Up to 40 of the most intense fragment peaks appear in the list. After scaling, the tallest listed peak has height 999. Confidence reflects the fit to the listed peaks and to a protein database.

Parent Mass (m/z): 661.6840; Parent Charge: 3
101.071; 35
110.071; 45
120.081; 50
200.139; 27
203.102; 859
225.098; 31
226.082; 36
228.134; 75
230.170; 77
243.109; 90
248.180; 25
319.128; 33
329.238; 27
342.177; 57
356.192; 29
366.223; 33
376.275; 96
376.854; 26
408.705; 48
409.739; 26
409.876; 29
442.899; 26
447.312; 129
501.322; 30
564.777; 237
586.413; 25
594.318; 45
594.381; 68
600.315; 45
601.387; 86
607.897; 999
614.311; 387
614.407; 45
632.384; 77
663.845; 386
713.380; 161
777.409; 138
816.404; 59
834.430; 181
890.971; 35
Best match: [TMT6plex]-RAEDDSPQVVVQNLPS (prob. 99%)
Mods: a TMT 6/10/11-plex tag on the N-terminus; Chemical formula: C81[13C]4H140N23[15N]O30; Calculated monoisotopic mass: 1982.0272 Da; Precursor error: +1.5 ppm; Explained intensity: 59%; Protein's organism: Oceanidesulfovibrio marinus; Neutral mass: 1982.030 Da; Order not shown by the fragments: R1-D5, S6-Q8, P15-S16
Interpreted peaks: 101.071 imm(Q), 200.139 int(QV-CO), 203.102 y2, 228.134 int(QV), 230.170 tag ion, 243.109 int(QN), 342.177 int(VQN), 356.192 int(QNL), 408.705 b5 2+, 564.777 b8 2+, 614.311 b9 2+, 663.845 b10 2+, 713.380 b11 2+, 777.409 b12 2+, 816.404 b5, 834.430 b13 2+, 890.971 b14 2+

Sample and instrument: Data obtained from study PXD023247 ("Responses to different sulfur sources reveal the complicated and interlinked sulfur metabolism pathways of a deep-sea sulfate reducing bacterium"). Source species: Oceanidesulfovibrio marinus. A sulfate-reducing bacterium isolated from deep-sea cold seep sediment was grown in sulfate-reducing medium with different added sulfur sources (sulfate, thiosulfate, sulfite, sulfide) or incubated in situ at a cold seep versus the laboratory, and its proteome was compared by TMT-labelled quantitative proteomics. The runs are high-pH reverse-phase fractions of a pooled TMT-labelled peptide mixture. Experimental condition: run type: fraction series; strain: CS1; material: cells. The peptides result from digestion with trypsin. For these measurements the instrument was Q Exactive Plus and fragmentation was done by HCD.